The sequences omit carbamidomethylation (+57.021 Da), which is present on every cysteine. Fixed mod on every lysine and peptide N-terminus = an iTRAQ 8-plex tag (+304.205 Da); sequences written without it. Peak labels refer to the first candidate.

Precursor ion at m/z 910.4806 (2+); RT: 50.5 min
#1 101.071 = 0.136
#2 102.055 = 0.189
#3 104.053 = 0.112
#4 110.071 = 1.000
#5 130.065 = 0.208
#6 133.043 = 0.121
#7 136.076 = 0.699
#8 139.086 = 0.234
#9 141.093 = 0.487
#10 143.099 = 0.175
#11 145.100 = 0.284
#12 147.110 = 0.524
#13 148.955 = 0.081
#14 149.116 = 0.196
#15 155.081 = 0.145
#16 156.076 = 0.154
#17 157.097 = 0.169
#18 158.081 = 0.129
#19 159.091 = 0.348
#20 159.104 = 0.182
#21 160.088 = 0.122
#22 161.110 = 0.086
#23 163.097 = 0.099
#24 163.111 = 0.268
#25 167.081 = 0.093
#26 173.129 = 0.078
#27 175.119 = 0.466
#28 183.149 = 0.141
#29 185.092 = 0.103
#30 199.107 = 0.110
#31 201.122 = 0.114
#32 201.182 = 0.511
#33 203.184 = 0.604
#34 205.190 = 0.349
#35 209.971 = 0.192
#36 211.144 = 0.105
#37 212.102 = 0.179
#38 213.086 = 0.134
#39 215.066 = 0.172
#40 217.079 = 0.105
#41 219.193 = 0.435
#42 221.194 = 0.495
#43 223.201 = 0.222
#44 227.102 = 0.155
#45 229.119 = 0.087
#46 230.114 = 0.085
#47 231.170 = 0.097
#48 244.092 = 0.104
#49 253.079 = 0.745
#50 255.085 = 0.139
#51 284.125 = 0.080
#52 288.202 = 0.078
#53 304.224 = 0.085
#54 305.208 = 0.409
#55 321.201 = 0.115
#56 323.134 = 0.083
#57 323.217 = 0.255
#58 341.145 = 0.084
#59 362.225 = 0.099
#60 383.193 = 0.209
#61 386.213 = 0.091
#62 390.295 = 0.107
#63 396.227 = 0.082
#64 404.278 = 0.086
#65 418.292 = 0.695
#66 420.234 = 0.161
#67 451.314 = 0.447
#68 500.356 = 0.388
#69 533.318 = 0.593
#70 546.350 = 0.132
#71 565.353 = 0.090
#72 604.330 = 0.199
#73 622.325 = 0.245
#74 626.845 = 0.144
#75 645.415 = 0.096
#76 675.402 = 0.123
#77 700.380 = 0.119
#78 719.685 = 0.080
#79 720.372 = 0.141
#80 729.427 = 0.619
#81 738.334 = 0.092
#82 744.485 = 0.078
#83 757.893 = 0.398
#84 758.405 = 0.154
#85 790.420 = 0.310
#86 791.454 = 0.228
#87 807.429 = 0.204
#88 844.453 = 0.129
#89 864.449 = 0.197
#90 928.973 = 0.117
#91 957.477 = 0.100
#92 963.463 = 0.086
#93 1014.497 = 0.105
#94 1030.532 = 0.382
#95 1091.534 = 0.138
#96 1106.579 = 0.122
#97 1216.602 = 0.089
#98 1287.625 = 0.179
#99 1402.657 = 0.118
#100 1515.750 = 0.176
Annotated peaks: 175.119 (y1 +R); 288.202 (y2 +L); 500.356 (y4 +LV); 729.427 (y6 +ND); 844.453 (y7 +N[Deamidated]); 1030.532 (y8 +W); 1216.602 (y10 +AD); 1287.625 (y11 +A); 1402.657 (y12 +D); 418.292 (b1 +L); 533.318 (b2 +D); 675.402 (b4 +AA); 790.420 (b5 +D); 1091.534 (b7 +WN[Deamidated]); 1515.750 (b11-17); 390.295 (a1); 159.091 (imm(W))
Best hit: LDAADWN[Deamidated]NDLVLR
Chance of being right: 99%
Modifications: deamidation on N7
Elemental formula: C73[13C]7H126N21[15N]O26
Theoretical neutral mass: 1818.9419 Da
Mass error: +2.6 ppm
Share of listed intensity explained: 23%
Bonds covered: 10 of 12
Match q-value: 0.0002
Residues the ladder does not order: N8-D9, L10-V11

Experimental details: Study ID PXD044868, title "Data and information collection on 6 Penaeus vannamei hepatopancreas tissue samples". Species of origin: Penaeus vannamei. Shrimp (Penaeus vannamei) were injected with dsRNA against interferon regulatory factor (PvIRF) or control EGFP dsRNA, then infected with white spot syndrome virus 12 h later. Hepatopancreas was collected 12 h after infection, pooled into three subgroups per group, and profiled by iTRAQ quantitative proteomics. Sample details: material: hepatopancreas; treatment: white spot syndrome virus infection; time: 12 h post infection. Protease for the digest: trypsin. Spectra from Q Exactive HF.